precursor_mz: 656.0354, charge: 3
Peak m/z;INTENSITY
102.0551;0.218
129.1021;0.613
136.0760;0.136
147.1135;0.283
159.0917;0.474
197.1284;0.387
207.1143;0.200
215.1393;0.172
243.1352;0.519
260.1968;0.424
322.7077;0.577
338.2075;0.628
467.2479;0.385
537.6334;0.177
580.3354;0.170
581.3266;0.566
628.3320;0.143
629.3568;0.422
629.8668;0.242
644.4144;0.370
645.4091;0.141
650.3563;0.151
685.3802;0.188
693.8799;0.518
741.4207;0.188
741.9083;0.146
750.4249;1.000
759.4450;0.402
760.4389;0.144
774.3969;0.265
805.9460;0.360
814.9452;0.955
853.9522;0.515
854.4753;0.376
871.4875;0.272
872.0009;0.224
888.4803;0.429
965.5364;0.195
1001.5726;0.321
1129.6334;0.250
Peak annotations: 147.1135: y1 +K | 260.1968: y2 +L | 644.4144: y5 +VRE | 322.7077: y5++ | 759.4450: y6 +D | 888.4803: y7 +E | 1001.5726: y8 +L | 1129.6334: y9 +Q | 629.3568: y10++ +K | 693.8799: y11++ +E | 750.4249: y12++ +L | 814.9452: y13++ +E | 871.4875: y14++ +L | 581.3266: y14+++ | 338.2075: b3 +(pyro)-QIL | 467.2479: b4 +E | 580.3354: b5 +L | 965.5364: b8 +EKQ | 853.9522: b14++ | 129.1021: y1-H2O | 741.4207: y6-H2O | 685.3802: y11-NH3++ | 741.9083: y12-NH3++ | 805.9460: y13-H2O++ | 207.1143: b2-H2O | 197.1284: a2 | 650.3563: parent-NH3+++ | 215.1393: int(LE-CO) | 243.1352: int(LE) | 102.0551: immonium E
Candidate sequences:
1. (pyro)-QILELEKQLEDVRELK: almost certain
Calculated mass: 1965.0783 Da; Precursor error: +3.1 ppm; Backbone bonds with an ion: 12 of 15; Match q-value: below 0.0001; Source protein: ATPase AAA-2 domain protein (Celly_2413, F0RHG4); Position in protein: 444-459; Species: Cellulophaga lytica; Neutral mass: 1965.084 Da

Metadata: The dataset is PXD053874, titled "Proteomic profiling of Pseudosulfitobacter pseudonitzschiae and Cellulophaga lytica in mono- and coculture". Species in the dataset: Cellulophaga lytica and Pseudosulfitobacter pseudonitzschiae. Proteolysis was carried out with trypsin. MS2 spectra: HCD, acquired on Orbitrap Exploris 480.